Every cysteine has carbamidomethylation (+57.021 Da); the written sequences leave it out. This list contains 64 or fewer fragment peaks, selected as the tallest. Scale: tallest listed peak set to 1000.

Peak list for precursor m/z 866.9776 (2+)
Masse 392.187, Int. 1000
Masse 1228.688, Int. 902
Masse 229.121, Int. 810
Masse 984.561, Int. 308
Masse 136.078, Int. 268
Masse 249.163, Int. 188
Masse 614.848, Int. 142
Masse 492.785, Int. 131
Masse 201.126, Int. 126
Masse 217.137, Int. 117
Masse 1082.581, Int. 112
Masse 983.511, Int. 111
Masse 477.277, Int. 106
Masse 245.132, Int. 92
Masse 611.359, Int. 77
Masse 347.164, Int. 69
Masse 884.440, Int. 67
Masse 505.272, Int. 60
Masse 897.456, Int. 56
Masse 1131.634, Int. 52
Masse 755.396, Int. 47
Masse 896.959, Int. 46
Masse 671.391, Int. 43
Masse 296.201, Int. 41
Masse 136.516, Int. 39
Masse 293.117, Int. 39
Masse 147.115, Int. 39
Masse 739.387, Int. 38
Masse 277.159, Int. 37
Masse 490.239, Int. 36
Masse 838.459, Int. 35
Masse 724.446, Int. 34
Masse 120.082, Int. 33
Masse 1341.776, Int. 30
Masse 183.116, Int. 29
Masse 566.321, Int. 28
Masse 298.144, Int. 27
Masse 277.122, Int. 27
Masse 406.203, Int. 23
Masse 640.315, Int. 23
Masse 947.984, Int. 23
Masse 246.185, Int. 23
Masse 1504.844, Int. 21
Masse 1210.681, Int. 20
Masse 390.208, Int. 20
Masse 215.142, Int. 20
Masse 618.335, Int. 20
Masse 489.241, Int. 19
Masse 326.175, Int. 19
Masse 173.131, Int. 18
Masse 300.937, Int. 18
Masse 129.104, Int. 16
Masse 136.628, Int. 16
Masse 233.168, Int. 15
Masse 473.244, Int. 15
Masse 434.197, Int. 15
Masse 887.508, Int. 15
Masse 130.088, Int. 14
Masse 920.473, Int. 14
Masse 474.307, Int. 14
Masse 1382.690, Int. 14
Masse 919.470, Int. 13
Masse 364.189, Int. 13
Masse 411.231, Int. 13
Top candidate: VEYIPFPYLHEVVK
Confidence: 99%
Modified residues: none; Chemical formula: C86H125N17O21; Calculated mass: 1731.9236 Da; Intensity explained: 84%; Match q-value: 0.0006; From protein: Small ribosomal subunit protein uS9 (rpsI, A0A2R7ZUI6); Location: 36-49; Protein's organism: Carnobacterium divergens; Observed mass: 1731.941 Da; Termini: one end was not made by the enzyme; Residues the ladder does not order: V1-E2, H10-V12
What each peak is: immonium F 120.082, y1-H2O 129.104, y1-NH3 130.088, immonium Y 136.078, y1 147.115, a2 201.126, internal PF-CO 217.137, b2 229.121, internal PF 245.132, y2 246.185, internal YI-CO 249.163, internal YI 277.159, internal EY 293.117, a3 364.189, b3 392.187, internal EYI 406.203, a4 477.277, y8^2 492.785, b4 505.272, y9^2 566.321, y5 611.359, y10^2 614.848, internal PFPYL 618.335, internal PYLHE 640.315, y11^2 671.391, y6 724.446, internal PYLHEV 739.387, internal PFPYLH 755.396, y7 887.508, y8 984.561, y9 1131.634, y10-H2O 1210.681, y10 1228.688, y11 1341.776, y12 1504.844

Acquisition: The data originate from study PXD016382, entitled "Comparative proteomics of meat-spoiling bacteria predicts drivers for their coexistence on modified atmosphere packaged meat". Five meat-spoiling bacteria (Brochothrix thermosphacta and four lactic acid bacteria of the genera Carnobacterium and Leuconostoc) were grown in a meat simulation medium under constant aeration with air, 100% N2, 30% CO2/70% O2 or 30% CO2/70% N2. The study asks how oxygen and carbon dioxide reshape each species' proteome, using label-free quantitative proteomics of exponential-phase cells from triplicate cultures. Recorded for this sample: material: bacterial cells; medium: meat simulation medium; time: exponential growth phase. Cleaved with trypsin. Instrument: Q Exactive HF-X; fragmentation: HCD.